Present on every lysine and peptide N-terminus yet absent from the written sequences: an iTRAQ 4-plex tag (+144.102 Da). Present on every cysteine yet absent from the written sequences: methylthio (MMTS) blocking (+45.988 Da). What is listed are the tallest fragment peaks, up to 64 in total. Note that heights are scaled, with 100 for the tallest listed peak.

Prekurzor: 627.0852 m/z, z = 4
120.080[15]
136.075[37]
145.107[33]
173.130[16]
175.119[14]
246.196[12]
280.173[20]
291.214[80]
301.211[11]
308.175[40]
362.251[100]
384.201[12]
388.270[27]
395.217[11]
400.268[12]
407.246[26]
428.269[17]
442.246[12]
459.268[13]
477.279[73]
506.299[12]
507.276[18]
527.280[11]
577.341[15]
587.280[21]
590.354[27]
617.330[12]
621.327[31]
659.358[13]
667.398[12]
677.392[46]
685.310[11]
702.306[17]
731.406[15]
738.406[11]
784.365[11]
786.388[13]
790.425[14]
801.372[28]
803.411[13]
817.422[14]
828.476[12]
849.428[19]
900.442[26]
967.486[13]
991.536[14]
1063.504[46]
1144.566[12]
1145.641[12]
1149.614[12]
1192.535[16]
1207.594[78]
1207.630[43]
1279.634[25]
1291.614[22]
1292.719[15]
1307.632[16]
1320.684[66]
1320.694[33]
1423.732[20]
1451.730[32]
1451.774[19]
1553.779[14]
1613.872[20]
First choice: YVVDVSREDLMYTISIDAK 99%
Calculated mass: 2504.3076 Da
Mass error: +1.6 ppm
Share of listed intensity explained: 46%
Cleavages seen: 11 of 18
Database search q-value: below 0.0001
From protein: PepSY domain-containing protein (DN052_11895, A0A2W1KFE5)
Protein positions: 100-118
Protein's organism: Acidithiobacillus ferrooxidans
Neutral mass: 2504.312 Da
Order not shown by the fragments: V3-D4, V5-D9, Y12-I14
Assignments:
120.080[15] = unknown
136.075[37] = imm. Y
145.107[33] = whole tag
173.130[16] = unknown
175.119[14] = unknown
246.196[12] = unknown
280.173[20] = a1
291.214[80] = y1
301.211[11] = unknown
308.175[40] = b1
362.251[100] = y2
384.201[12] = unknown
388.270[27] = unknown
395.217[11] = unknown
400.268[12] = unknown
407.246[26] = b2
428.269[17] = unknown
442.246[12] = unknown
459.268[13] = y3-H2O
477.279[73] = y3
506.299[12] = unknown
507.276[18] = unknown
527.280[11] = unknown
577.341[15] = unknown
587.280[21] = unknown
590.354[27] = y4
617.330[12] = unknown
621.327[31] = b4
659.358[13] = unknown
667.398[12] = unknown
677.392[46] = y5
685.310[11] = unknown
702.306[17] = unknown
731.406[15] = unknown
738.406[11] = unknown
784.365[11] = unknown
786.388[13] = unknown
790.425[14] = unknown
801.372[28] = unknown
803.411[13] = unknown
817.422[14] = unknown
828.476[12] = unknown
849.428[19] = b13-H2O++
900.442[26] = unknown
967.486[13] = unknown
991.536[14] = unknown
1063.504[46] = unknown
1144.566[12] = unknown
1145.641[12] = unknown
1149.614[12] = unknown
1192.535[16] = unknown
1207.594[78] = b9
1207.630[43] = unknown
1279.634[25] = unknown
1291.614[22] = unknown
1292.719[15] = unknown
1307.632[16] = unknown
1320.684[66] = unknown
1320.694[33] = b10
1423.732[20] = a11
1451.730[32] = b11
1451.774[19] = unknown
1553.779[14] = unknown
1613.872[20] = unknown

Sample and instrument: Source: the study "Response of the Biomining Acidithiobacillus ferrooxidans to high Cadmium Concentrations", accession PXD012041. Sample from Acidithiobacillus ferrooxidans ATCC 53993. Experimental condition: strain: ATCC 53993; material: cells; itraq mix: control (114), adapted to 100 mM CdSO4 (115), 60 min shock in 75 mM CdSO4 (116). Proteolysis was carried out with trypsin. Measured on TripleTOF 5600.